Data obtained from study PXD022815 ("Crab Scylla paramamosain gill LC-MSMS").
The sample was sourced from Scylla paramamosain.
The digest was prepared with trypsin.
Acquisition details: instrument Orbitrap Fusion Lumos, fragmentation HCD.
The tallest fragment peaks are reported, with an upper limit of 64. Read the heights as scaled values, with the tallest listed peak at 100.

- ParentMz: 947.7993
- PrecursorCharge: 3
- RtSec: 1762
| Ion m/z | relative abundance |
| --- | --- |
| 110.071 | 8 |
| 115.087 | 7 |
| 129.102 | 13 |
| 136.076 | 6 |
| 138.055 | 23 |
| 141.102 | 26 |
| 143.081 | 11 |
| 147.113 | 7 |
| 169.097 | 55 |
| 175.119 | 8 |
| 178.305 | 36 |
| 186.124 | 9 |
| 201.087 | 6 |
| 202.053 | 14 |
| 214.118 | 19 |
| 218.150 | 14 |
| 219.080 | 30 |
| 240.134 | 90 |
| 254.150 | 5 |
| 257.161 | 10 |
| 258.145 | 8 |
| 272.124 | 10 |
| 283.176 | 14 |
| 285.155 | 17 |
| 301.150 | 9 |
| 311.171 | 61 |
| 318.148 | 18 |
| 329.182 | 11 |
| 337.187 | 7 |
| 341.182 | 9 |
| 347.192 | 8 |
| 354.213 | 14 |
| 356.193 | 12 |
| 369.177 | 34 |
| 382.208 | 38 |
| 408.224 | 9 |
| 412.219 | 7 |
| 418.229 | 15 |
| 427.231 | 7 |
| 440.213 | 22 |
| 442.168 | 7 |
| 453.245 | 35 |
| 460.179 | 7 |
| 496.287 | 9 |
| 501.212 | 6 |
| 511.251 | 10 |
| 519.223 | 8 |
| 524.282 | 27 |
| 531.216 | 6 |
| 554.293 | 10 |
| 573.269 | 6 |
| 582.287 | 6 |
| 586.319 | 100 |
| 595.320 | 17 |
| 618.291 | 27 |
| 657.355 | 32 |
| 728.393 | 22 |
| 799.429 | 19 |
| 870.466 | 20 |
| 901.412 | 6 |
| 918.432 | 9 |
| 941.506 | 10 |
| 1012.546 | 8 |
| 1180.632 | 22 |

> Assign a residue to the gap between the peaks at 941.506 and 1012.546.
The gap amounts to 71.040; the matching residue is alanine (A) at residue mass 71.037.

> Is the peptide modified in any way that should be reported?
Yes. Mods: oxidation on M2.

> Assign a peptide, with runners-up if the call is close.
* AM[Oxidation]VSNVGSGVSSGGGGGAAAAPAAAAAAAPAAEAK: high, 99%

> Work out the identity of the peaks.
147.113: y1 +K
218.150: y2 +A
347.192: y3 +E
418.229: y4 +A
586.319: y6 +PA
657.355: y7 +A
329.182: y7++
728.393: y8 +A
799.429: y9 +A
870.466: y10 +A
941.506: y11 +A
1012.546: y12 +A
1180.632: y14 +PA
219.080: b2 +AM[Oxidation]
318.148: b3 +V
519.223: b5 +SN
618.291: b6 +V
918.432: b10
129.102: y1-H2O
254.150: b3-CH4SO
341.182: b4-CH4SO
501.212: b5-H2O
554.293: b6-CH4SO
901.412: b10-NH3
214.118: internal AAA
240.134: internal AAP
272.124: internal AAE
285.155: internal AAAA
301.150: internal VSN
311.171: internal AAAP
369.177: internal PAAE
382.208: internal PAAAA
440.213: internal PAAEA
453.245: internal PAAAAA

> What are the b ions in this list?
b2, b3, b5, b6 and b10.

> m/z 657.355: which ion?
What appears at m/z 657.355 is y7, namely the last 7 residues (APAAEAK), charge 1+.

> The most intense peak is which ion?
The ion observed at m/z 586.319 is y6. It represents the last 6 residues (PAAEAK), charge 1+.